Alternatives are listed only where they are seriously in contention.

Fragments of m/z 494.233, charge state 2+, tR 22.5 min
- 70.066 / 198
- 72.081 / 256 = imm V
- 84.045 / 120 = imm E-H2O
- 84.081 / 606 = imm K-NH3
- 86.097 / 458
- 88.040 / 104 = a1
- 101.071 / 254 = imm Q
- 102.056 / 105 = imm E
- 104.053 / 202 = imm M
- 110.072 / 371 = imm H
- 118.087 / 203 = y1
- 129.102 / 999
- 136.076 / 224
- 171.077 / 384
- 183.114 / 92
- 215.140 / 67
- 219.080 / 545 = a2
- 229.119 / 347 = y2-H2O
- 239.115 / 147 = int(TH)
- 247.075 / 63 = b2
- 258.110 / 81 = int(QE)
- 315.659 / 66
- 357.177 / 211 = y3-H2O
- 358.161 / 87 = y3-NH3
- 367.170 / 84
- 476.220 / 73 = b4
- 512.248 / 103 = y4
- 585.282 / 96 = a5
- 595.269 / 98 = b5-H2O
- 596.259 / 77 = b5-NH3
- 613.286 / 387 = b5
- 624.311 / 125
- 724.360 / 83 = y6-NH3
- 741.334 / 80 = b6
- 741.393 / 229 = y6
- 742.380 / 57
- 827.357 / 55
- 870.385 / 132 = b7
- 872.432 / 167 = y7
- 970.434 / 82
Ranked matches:
1. DMKTHQEV, 99%
Mods: none
Monoisotopic mass: 986.4491 Da
Bond coverage: 6 of 7
Order not fixed by the main ion series: K3-T4

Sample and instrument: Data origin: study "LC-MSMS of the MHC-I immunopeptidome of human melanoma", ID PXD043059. The sample derives from Homo sapiens. Tissue or cell lysis in CHAPS buffer, MHC I immunoprecipitation with W6/32 antibody beads, acid elution, C18 stage-tip peptide isolation; nanoLC-MS/MS on Orbitrap (Q Exactive HF / HF-X), positive mode, data-dependent acquisition. Experimental condition: extract: MHC class I immunoprecipitated peptides. A protease was not used on the sample before the peptides were measured.